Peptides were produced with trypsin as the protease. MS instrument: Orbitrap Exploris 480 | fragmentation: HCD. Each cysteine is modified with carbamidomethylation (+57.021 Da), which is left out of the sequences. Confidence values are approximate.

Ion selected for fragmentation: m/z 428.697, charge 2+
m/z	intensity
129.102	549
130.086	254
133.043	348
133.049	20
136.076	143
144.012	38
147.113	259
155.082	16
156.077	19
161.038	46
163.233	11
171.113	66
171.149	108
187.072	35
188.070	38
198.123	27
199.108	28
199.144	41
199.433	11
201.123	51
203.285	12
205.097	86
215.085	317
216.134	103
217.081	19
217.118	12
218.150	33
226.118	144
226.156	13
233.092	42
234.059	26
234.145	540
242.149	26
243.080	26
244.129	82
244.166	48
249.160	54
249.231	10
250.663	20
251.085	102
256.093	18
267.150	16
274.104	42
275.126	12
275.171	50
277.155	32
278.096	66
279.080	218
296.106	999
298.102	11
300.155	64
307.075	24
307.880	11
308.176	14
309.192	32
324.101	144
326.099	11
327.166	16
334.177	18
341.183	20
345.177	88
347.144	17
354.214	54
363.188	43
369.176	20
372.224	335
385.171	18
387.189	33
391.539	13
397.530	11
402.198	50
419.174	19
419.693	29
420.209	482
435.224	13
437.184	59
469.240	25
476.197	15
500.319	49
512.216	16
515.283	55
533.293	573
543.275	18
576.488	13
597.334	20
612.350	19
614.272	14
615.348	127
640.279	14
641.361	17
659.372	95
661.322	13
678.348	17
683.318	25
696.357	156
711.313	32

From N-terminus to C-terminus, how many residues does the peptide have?
7 residues long.

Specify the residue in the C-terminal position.
Lysine, symbol K.

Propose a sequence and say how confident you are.
CYLGESK (99%)

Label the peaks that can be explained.
y1-H2O 129.102
y1-NH3 130.086
a1 133.043
Y immonium 136.076
y1 147.113
int LG 171.113
int GE 187.072
y2-H2O 216.134
int ES 217.081
y2-NH3 217.118
y2 234.145
int YL-CO 249.160
int GES-H2O 256.093
y5^2 267.150
int GES 274.104
int YL 277.155
a2 296.106
int LGE 300.155
b2 324.101
int YLG 334.177
y3-H2O 345.177
y3 363.188
int LGES 387.189
y4-H2O 402.198
b3-H2O 419.174
prec-H2O^2 419.693
y4 420.209
b3 437.184
b4-H2O 476.197
y5-H2O 515.283
y5 533.293
y6-H2O 678.348
y6 696.357